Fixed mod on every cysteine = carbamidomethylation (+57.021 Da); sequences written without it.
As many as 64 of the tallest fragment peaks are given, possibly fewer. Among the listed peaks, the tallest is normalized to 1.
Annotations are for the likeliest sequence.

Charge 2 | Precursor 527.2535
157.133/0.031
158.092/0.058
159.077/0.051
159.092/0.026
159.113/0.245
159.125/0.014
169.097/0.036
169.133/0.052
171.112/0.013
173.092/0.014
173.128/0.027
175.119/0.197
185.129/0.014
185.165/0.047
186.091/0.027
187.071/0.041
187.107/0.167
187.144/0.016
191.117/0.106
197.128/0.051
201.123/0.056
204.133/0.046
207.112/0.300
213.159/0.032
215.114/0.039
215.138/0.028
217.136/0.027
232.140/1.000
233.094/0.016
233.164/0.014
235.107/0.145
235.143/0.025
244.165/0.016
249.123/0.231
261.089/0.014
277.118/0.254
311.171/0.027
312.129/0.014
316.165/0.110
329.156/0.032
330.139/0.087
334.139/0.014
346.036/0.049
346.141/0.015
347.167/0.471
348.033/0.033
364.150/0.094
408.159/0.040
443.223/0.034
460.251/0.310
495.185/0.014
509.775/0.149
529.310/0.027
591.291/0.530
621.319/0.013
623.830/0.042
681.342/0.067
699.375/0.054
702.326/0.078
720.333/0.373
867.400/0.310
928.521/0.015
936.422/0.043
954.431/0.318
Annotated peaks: y1 at 175.119, y2 at 232.140, y3 at 347.167, y4 at 460.251, y5 at 591.291, y6 at 720.333, y7 at 867.400, y8 at 954.431, b2 at 187.107, y1-17 at 158.092, y2-17 at 215.114, y3-18 at 329.156, y3-17 at 330.139, y4-17 at 443.223, y6-18 at 702.326, y8-18 at 936.422, b2-18 at 169.097, b3-18 at 316.165, a2 at 159.113, int SF-28 at 207.112, int EM-28 at 233.094, int SF at 235.107, int FE-28 at 249.123, int EM at 261.089, int FE at 277.118, int SFE-18 at 346.141, int SFE at 364.150, int FEM at 408.159
Proposed sequence: VSFEMLDGR
Reliability: very high
Not ruled out: nothing close
PTMs: none
Theoretical neutral mass: 1052.4961 Da
Matched intensity: 81%
Bonds covered: 8 of 8
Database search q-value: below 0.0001
Species: Ruegeria pomeroyi
Precursor neutral mass: 1052.492 Da
Residues whose order the peaks leave open: none

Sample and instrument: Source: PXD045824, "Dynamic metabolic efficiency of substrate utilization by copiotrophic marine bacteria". Organisms in this study: Alteromonas macleodii and Ruegeria pomeroyi DSS-3. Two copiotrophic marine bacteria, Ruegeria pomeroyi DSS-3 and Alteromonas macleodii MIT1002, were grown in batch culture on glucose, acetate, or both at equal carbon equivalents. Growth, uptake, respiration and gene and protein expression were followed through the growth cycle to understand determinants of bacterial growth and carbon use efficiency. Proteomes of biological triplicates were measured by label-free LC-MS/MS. Recorded for this sample: strain: DSS-3; material: cells; medium: acetate. For digestion, trypsin was used. Spectrometer: Orbitrap Fusion.